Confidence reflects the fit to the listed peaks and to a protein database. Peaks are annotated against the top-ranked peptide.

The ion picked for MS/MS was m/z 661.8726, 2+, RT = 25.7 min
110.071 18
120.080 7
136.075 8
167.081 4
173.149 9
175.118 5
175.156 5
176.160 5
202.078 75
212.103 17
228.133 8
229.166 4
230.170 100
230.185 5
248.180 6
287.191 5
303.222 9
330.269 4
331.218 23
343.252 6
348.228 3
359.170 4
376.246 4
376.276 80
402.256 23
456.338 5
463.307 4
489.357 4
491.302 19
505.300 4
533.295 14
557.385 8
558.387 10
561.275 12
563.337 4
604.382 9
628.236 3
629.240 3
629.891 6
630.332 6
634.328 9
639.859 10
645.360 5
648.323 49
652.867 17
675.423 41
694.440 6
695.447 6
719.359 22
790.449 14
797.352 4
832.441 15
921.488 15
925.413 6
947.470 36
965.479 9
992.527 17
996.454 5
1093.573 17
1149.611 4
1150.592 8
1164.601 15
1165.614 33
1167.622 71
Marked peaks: 230.17 (tag ion), 303.22 (a1), 331.22 (b1), 376.28 (y1), 402.26 (b2), 491.30 (y2), 505.30 (a3), 533.30 (b3), 604.38 (y3), 648.32 (b4), 652.87 (parent-H2O++), 675.42 (y4), 719.36 (b5), 790.45 (y5), 832.44 (b6), 921.49 (y6), 947.47 (b7), 992.53 (y7)
Peptide: [TMT6plex]-TAMDAIDK[TMT6plex], 0.99
Theoretical neutral mass: 1321.7317 Da; Share of listed intensity explained: 52%; Backbone bonds with an ion: 7 of 7; From protein: ATP-dependent 6-phosphofructokinase (pfkA, A0A1Z3W4I4); Position in protein: 151-158; Specificity: one end was not made by the enzyme; Residues whose order the peaks leave open: none

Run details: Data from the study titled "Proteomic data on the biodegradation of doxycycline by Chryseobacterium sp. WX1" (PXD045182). This one is from Chryseobacterium sp. P567. The sample: strain: WX1; material: cells; time: 24 h; medium: doxycycline degradation medium. Cleaved with trypsin. Acquisition details: instrument Orbitrap Exploris 480, fragmentation HCD.